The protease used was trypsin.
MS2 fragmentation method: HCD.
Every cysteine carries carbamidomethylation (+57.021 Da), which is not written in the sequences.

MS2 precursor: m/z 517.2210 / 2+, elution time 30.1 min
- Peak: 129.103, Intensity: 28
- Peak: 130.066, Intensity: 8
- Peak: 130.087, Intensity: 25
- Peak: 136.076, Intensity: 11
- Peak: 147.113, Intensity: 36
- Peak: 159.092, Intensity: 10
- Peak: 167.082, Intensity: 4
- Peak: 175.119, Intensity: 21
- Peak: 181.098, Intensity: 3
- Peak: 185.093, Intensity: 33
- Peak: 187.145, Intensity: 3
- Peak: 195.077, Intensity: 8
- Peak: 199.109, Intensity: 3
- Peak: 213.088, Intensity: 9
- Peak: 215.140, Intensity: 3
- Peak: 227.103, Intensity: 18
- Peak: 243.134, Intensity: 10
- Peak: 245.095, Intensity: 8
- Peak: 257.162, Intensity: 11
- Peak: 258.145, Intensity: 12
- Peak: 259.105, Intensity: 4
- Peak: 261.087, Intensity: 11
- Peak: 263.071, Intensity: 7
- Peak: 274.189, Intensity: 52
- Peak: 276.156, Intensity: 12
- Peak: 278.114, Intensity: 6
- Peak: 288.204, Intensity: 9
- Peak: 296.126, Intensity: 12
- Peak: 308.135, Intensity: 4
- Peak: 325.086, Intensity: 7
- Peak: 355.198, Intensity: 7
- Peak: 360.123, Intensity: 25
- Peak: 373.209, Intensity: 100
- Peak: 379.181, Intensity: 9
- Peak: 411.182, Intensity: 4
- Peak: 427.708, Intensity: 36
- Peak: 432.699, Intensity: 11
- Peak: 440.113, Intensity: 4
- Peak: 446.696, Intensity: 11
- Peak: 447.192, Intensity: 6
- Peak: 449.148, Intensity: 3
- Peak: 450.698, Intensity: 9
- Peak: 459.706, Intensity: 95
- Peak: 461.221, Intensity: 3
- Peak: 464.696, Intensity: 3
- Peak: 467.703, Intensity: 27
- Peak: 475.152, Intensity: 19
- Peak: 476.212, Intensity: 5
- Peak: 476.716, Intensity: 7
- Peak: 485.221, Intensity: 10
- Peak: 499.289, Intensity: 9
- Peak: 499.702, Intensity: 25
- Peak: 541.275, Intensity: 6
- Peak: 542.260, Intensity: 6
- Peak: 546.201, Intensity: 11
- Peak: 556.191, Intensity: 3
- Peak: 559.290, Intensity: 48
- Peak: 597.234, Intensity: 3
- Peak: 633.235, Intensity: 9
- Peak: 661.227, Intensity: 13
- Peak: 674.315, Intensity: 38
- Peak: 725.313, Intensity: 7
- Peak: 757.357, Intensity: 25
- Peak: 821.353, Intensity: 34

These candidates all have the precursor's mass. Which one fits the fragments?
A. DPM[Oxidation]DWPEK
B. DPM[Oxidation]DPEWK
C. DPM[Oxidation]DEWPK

Select A (DPM[Oxidation]DWPEK). Count of matched b and y ions: 12 for A, 9 for B and 9 for C.

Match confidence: confident
Marked peaks: 129.103 is y1-H2O, 130.087 is y1-NH3, 147.113 is y1, 159.092 is imm W, 185.093 is a2, 195.077 is b2-H2O, 199.109 is int PE-CO, 213.088 is b2, 227.103 is int PE, 245.095 is int PM[Oxidation], 258.145 is y2-H2O, 263.071 is int M[Oxidation]D, 276.156 is y2, 296.126 is b3-CH4SO, 355.198 is y3-H2O, 360.123 is b3, 373.209 is y3, 379.181 is y6-CH4SO++, 411.182 is y6++, 427.708 is y7-CH4SO++, 449.148 is int M[Oxidation]DW, 450.698 is y7-H2O++, 459.706 is y7++, 475.152 is b4, 485.221 is precursor-CH4SO++, 541.275 is y4-H2O, 542.260 is y4-NH3, 546.201 is int PM[Oxidation]DW, 559.290 is y4, 597.234 is b5-CH4SO, 633.235 is a5, 661.227 is b5, 674.315 is y5, 757.357 is y6-CH4SO, 821.353 is y6